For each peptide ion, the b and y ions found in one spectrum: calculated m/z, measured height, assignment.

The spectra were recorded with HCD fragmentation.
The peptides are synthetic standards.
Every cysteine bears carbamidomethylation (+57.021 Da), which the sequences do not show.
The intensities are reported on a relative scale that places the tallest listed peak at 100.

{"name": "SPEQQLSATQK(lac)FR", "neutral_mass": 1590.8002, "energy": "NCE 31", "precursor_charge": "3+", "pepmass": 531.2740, "m_z": [175.119, 185.092, 261.655, 314.135, 322.187, 325.685, 376.208, 442.193, 522.303, 570.252, 635.817, 650.362, 683.336, 709.352, 751.410, 770.368, 822.447, 841.405, 909.479, 942.453, 1022.563, 1070.511], "abundance": [77.1, 18.9, 4.4, 14.1, 69.0, 3.9, 33.9, 23.2, 100.0, 73.5, 12.1, 83.4, 27.7, 1.8, 66.9, 3.5, 39.0, 6.3, 15.1, 2.1, 1.4, 4.0], "annotation": ["y1", "b2", "y3 2+", "b3", "y2", "y4 2+", "y5 2+", "b4", "y3", "b5", "b11 2+", "y4", "b6", "b12 2+", "y5", "b7", "y6", "b8", "y7", "b9", "y8", "b10"]}

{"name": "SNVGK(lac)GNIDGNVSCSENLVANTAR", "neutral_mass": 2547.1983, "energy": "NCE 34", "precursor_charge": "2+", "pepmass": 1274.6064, "m_z": [175.119, 202.082, 246.156, 301.151, 347.204, 461.247, 532.284, 631.352, 744.436, 842.437, 858.479, 1074.554], "abundance": [20.3, 33.8, 11.5, 11.9, 14.3, 26.0, 100.0, 25.3, 17.0, 8.6, 28.1, 21.4], "annotation": ["y1", "b2", "y2", "b3", "y3", "y4", "y5", "y6", "y7", "b8", "y8", "y10"]}

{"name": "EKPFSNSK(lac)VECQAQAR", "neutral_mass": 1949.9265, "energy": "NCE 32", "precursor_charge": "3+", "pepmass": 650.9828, "m_z": [175.119, 187.611, 246.156, 258.145, 355.198, 374.215, 445.252, 502.266, 573.310, 589.298, 790.373, 888.915, 990.489, 1089.557, 1218.600, 1378.631], "abundance": [100.0, 0.8, 72.6, 27.3, 7.8, 42.3, 90.2, 4.3, 78.2, 16.7, 27.6, 3.2, 15.1, 23.0, 7.9, 1.3], "annotation": ["y1", "y3 2+", "y2", "b2", "b3", "y3", "y4", "b4", "y5", "b5", "b7", "b15 2+", "b8", "b9", "b10", "b11"]}

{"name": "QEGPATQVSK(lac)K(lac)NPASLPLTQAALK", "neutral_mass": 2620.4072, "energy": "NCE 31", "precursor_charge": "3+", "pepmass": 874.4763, "m_z": [147.113, 258.108, 260.197, 315.130, 331.234, 402.271, 412.183, 421.261, 477.803, 483.220, 530.330, 584.267, 605.364, 631.377, 662.385, 706.854, 712.326, 811.394, 834.415, 841.514, 898.427, 939.484, 954.598, 1019.581, 1041.630, 1046.550, 1098.543, 1112.667, 1209.720, 1298.659, 1323.763, 1412.702], "abundance": [27.2, 11.7, 2.2, 6.4, 6.6, 6.2, 9.1, 13.9, 3.3, 31.3, 10.2, 5.8, 7.0, 11.1, 3.3, 4.8, 10.8, 41.2, 0.9, 100.0, 2.6, 16.2, 6.0, 2.6, 38.7, 7.2, 15.5, 5.0, 50.5, 5.4, 13.3, 2.8], "annotation": ["y1", "b2", "y2", "b3", "y3", "y4", "b4", "y8 2+", "y9 2+", "b5", "y5", "b6", "y12 2+", "y6", "y13 2+", "b12 2+", "b7", "b8", "b15 2+", "y8", "b9", "b17 2+", "y9", "y18 2+", "y10", "b19 2+", "b10", "y11", "y12", "b11", "y13", "b12"]}

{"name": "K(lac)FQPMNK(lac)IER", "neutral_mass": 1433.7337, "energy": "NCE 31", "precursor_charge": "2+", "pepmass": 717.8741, "m_z": [175.119, 304.162, 348.192, 417.246, 476.250, 480.253, 544.282, 573.303, 617.362, 630.818, 731.405, 862.445, 959.498, 1087.556, 1131.587, 1234.625], "abundance": [20.9, 9.4, 35.6, 8.1, 34.7, 10.0, 8.8, 0.9, 6.8, 0.2, 9.6, 3.2, 100.0, 35.7, 0.3, 6.9], "annotation": ["y1", "y2", "b2", "y3", "b3", "y7 2+", "y8 2+", "b4", "y4", "b9 2+", "y5", "y6", "y7", "y8", "b8", "y9"]}

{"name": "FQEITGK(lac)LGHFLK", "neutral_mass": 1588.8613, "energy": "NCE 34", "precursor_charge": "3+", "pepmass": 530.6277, "m_z": [147.113, 260.197, 276.134, 405.177, 407.265, 457.777, 486.287, 536.811, 544.324, 593.353, 601.346, 676.330, 714.430, 914.546, 971.567, 1072.615], "abundance": [66.8, 35.6, 88.1, 28.9, 29.3, 15.3, 19.3, 65.1, 29.1, 14.8, 87.7, 86.6, 84.8, 15.1, 86.8, 100.0], "annotation": ["y1", "y2", "b2", "b3", "y3", "y7 2+", "y8 2+", "y9 2+", "y4", "y10 2+", "y5", "b6", "y6", "y7", "y8", "y9"]}

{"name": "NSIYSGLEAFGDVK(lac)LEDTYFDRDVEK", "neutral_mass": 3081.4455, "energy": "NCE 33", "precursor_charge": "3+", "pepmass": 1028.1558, "m_z": [147.113, 202.082, 276.155, 315.166, 375.224, 478.230, 646.352, 865.418, 914.952, 1000.976, 1074.510, 1110.029, 1172.558, 1174.550, 1287.585, 1303.119, 1384.651, 1416.628, 1529.712, 1729.828, 1828.896], "abundance": [75.9, 57.1, 58.3, 100.0, 51.7, 17.1, 39.3, 15.0, 21.9, 26.0, 47.9, 29.7, 52.4, 26.6, 30.4, 30.4, 24.3, 34.1, 43.4, 48.3, 16.6], "annotation": ["y1", "b2", "y2", "b3", "y3", "b4", "y5", "y13 2+", "y14 2+", "y16 2+", "y17 2+", "y18 2+", "y9", "y19 2+", "y10", "y22 2+", "y23 2+", "y11", "y12", "y13", "y14"]}

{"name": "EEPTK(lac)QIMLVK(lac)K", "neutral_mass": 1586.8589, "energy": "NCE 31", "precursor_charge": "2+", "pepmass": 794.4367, "m_z": [147.113, 259.092, 347.229, 356.145, 402.257, 446.297, 457.193, 559.381, 566.344, 616.868, 621.326, 657.309, 665.394, 690.422, 721.384, 785.368, 803.506, 898.452, 931.565, 1029.492, 1131.681, 1232.728, 1329.781], "abundance": [33.3, 27.1, 66.0, 4.9, 0.7, 28.4, 1.2, 27.4, 9.1, 0.4, 24.7, 3.6, 100.0, 31.8, 0.5, 13.2, 23.1, 3.5, 27.0, 4.5, 14.1, 7.5, 13.0], "annotation": ["y1", "b2", "y2", "b3", "y6 2+", "y3", "b4", "y4", "y8 2+", "y9 2+", "b10 2+", "b5", "y10 2+", "y5", "b11 2+", "b6", "y6", "b7", "y7", "b8", "y8", "y9", "y10"]}

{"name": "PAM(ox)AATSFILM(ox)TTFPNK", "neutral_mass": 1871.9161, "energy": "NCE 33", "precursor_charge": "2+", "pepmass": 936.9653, "m_z": [147.113, 169.097, 261.156, 316.133, 358.208, 387.170, 458.207, 505.277, 559.254, 606.325, 646.286, 707.372, 793.355, 854.408, 906.439, 967.492, 1080.576, 1227.644, 1314.676, 1415.724, 1486.761, 1557.798], "abundance": [11.9, 31.0, 13.6, 78.7, 100.0, 43.9, 26.2, 30.8, 6.6, 11.1, 3.8, 17.3, 6.0, 9.4, 9.4, 15.4, 11.8, 11.1, 15.0, 19.8, 8.7, 6.0], "annotation": ["y1", "b2", "y2", "b3", "y3", "b4", "b5", "y4", "b6", "y5", "b7", "y6", "b8", "y7", "b9", "y8", "y9", "y10", "y11", "y12", "y13", "y14"]}

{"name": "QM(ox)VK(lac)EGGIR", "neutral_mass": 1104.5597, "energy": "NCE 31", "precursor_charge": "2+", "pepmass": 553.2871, "m_z": [175.119, 266.148, 276.101, 288.203, 345.224, 366.206, 375.170, 381.179, 402.246, 415.740, 489.258, 531.289, 575.286, 704.328, 731.405, 830.473, 931.455, 977.508], "abundance": [26.3, 10.7, 13.0, 2.3, 9.4, 11.9, 18.4, 1.8, 61.5, 15.1, 2.8, 100.0, 1.3, 0.4, 60.8, 78.7, 0.3, 5.6], "annotation": ["y1", "y5 2+", "b2", "y2", "y3", "y6 2+", "b3", "b6 2+", "y4", "y7 2+", "y8 2+", "y5", "b4", "b5", "y6", "y7", "b8", "y8"]}

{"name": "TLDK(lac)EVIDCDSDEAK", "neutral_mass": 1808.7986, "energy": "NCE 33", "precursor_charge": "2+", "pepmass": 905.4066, "m_z": [147.113, 215.139, 218.150, 330.166, 462.219, 871.477, 986.504], "abundance": [27.2, 6.9, 3.7, 5.3, 100.0, 6.9, 4.8], "annotation": ["y1", "b2", "y2", "b3", "y4", "b7", "b8"]}

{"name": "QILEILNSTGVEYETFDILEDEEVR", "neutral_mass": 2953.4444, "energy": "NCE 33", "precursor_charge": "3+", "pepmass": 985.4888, "m_z": [175.119, 242.150, 274.187, 355.234, 403.230, 484.277, 532.273, 597.361, 647.299, 710.445, 776.342, 889.426, 1002.510, 1117.537, 1168.657, 1264.606, 1365.653, 1657.759], "abundance": [63.7, 16.8, 30.6, 9.0, 24.1, 30.1, 34.4, 29.4, 39.0, 10.7, 74.6, 86.3, 59.2, 100.0, 13.6, 48.7, 44.0, 21.3], "annotation": ["y1", "b2", "y2", "b3", "y3", "b4", "y4", "b5", "y5", "b6", "y6", "y7", "y8", "y9", "b11", "y10", "y11", "y13"]}

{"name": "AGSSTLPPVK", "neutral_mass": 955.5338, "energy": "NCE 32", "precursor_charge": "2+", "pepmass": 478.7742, "m_z": [129.066, 147.113, 216.098, 246.181, 303.130, 343.234, 414.745, 440.287, 517.262, 553.371, 654.419, 711.367, 741.451, 810.436, 828.483, 885.504], "abundance": [17.1, 100.0, 12.0, 6.0, 6.5, 8.6, 0.6, 58.3, 3.2, 7.1, 11.3, 2.2, 9.1, 2.9, 7.0, 1.3], "annotation": ["b2", "y1", "b3", "y2", "b4", "y3", "y8 2+", "y4", "b6", "y5", "y6", "b8", "y7", "b9", "y8", "y9"]}

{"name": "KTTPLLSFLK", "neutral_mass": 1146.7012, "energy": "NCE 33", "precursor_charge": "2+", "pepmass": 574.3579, "m_z": [147.113, 230.150, 260.197, 331.198, 407.265, 409.263, 459.787, 494.297, 501.305, 607.381, 741.451, 817.518, 888.519, 918.566, 1001.603, 1019.614], "abundance": [44.3, 12.7, 17.5, 7.1, 18.7, 7.2, 6.7, 23.4, 9.0, 16.0, 5.3, 100.0, 29.3, 52.4, 9.4, 57.3], "annotation": ["y1", "b2", "y2", "b3", "y3", "y7 2+", "y8 2+", "y4", "b9 2+", "y5", "b7", "y7", "b8", "y8", "b9", "y9"]}